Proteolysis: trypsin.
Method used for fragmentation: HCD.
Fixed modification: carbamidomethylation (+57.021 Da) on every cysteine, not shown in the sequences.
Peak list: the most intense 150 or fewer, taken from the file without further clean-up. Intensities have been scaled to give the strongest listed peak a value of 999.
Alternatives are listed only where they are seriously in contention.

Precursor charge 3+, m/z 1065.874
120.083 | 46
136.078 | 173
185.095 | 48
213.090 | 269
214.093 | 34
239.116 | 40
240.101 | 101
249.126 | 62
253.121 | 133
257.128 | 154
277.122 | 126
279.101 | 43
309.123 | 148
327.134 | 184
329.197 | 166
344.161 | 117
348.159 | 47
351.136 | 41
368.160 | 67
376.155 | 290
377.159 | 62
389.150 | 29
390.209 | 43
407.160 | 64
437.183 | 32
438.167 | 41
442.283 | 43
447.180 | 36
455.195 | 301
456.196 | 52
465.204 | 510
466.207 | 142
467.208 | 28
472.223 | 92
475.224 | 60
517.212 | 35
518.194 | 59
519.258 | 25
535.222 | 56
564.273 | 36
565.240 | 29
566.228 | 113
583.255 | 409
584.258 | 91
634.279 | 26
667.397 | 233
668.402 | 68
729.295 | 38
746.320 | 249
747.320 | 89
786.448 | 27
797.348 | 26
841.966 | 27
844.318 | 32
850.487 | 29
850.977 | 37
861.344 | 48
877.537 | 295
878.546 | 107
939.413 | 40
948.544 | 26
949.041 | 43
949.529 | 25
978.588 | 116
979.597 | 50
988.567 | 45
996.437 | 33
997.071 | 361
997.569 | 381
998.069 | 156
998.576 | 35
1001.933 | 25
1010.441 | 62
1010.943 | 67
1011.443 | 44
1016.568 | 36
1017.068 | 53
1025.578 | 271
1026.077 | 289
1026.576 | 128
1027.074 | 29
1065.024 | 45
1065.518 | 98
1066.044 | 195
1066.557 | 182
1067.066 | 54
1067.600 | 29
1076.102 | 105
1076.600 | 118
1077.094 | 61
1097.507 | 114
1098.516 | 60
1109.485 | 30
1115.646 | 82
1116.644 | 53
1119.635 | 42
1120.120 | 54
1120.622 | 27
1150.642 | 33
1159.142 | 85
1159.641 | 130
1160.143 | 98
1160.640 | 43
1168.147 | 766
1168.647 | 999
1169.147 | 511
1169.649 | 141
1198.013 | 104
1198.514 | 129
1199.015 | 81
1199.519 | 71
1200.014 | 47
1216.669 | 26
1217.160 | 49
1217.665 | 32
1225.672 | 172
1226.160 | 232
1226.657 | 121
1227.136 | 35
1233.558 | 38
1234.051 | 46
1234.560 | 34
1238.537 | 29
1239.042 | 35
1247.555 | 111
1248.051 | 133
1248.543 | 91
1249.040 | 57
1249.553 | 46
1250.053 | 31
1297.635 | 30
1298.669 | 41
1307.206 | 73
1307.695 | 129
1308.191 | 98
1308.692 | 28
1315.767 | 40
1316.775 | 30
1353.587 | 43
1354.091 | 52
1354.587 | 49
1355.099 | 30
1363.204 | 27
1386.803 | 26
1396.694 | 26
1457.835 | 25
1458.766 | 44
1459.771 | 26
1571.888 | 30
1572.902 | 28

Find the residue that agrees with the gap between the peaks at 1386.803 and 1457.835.
The residue matching the gap of 71.032 is alanine (A), residue mass 71.037.

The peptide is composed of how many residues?
Its length is 30 residues.

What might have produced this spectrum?
(pyro)-QSQQQYDPSTGPPVQNAASLHTPLPQLPGR (prob. 0.99)

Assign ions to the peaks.
ion	m/z
y23++ iso1	1168.647
y23++	1168.147
y23++ iso2	1169.147
b5+	583.255
y19++ iso1	997.569
y19++	997.071
b4+	455.195
y8+	877.537
YDP internal	376.155
y20++ iso1	1026.077
y20++	1025.578
DP internal	213.090
b6+	746.320
y6+	667.397
b3+	327.134
immonium Y	136.078
y3+	329.197
y19++ iso2	998.069
QQ internal	257.128
b3-H2O+	309.123
y23++ iso3	1169.649
y23-H2O++ iso1	1159.641
y20++ iso2	1026.576
y21++ iso1	1076.600
SQQ internal	344.161
y9+	978.588
b5-NH3+	566.228
y8+ iso1	878.546
y21++	1076.102
y23-H2O++ iso2	1160.143
SQQQ internal	472.223
b5+ iso1	584.258
b6+ iso1	747.320
y23-H2O++	1159.142
y10+	1115.646
y6+ iso1	668.402
QYD internal	407.160
YDP internal iso1	377.159
y21++ iso2	1077.094
QQYD internal	535.222
y10+ iso1	1116.644
y20-NH3++	1017.068
b4+ iso1	456.196
y9+ iso1	979.597
b7+	861.344
PS internal	185.095
y4+	442.283
y18++ iso1	949.041
YD internal	279.101
y23-H2O++ iso3	1160.640
y25-NH3++	1298.669
b4-NH3+	438.167
HT internal	239.116
y12+	1315.767
b6-NH3+	729.295
y20-H2O++	1016.568
y19++ iso3	998.576
DP internal iso1	214.093
b4-H2O+	437.183
b7-NH3+	844.318
y12+ iso1	1316.775
y15+	1571.888
y20++ iso3	1027.074
b5-H2O+	565.240
y15+ iso1	1572.902
y15++	786.448
y16-NH3++	841.966
y18++	948.544
y13+	1386.803
y14+	1457.835

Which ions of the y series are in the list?
y3, y4, y6, y8, y9, y10, y12, y13, y14, y15, y18, y19, y20, y21 and y23.

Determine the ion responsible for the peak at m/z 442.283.
m/z 442.283 = y4+; the last 4 residues (LPGR), charge 1+.

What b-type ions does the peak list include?
b3, b4, b5, b6 and b7.